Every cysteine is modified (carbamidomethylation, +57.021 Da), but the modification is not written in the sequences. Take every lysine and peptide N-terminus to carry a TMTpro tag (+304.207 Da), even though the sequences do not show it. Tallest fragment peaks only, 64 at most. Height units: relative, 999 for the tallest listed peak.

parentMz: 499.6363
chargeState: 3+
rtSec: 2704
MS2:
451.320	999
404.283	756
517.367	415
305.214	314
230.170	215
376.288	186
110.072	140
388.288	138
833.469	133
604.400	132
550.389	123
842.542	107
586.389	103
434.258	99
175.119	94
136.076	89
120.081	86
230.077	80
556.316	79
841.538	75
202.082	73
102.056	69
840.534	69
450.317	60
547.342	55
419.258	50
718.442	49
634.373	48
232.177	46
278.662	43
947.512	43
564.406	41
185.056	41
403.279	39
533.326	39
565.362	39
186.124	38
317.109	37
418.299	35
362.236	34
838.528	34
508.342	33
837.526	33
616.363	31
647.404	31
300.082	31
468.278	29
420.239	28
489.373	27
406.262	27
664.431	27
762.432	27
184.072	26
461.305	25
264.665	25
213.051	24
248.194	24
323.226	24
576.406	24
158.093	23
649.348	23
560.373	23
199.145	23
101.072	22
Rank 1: VLSNDNVK (confident)
Molecular formula: C53[13C]14H115N13[15N]4O20
Monoisotopic mass: 1495.8855 Da
Precursor mass error: +1.0 ppm
Explained intensity: 61%
Bond coverage: 7 of 7
Species: Arabidopsis thaliana
Measured neutral mass: 1495.887 Da
Order not shown by the fragments: none
Peak annotations:
m/z 451.32: y1 +K
m/z 550.39: y2 +V
m/z 664.43: y3 +N
m/z 404.28: b1 +V
m/z 517.37: b2 +L
m/z 604.40: b3 +S
m/z 718.44: b4 +N
m/z 833.47: b5 +D
m/z 947.51: b6 +N
m/z 647.40: y3-NH3
m/z 762.43: y4-NH3
m/z 586.39: b3-H2O
m/z 376.29: a1
m/z 489.37: a2
m/z 576.41: a3
m/z 184.07: internal SN-H2O
m/z 202.08: internal SN
m/z 230.08: internal ND
m/z 317.11: internal SND
m/z 305.21: intact tag

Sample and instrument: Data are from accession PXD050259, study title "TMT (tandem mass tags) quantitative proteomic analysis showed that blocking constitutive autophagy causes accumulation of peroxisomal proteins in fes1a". Sample: Arabidopsis thaliana. Recorded for this sample: material: seedlings; medium: MS solid medium. Cleaved with trypsin. Mass spectrometer: Q Exactive HF. Fragmentation method: HCD.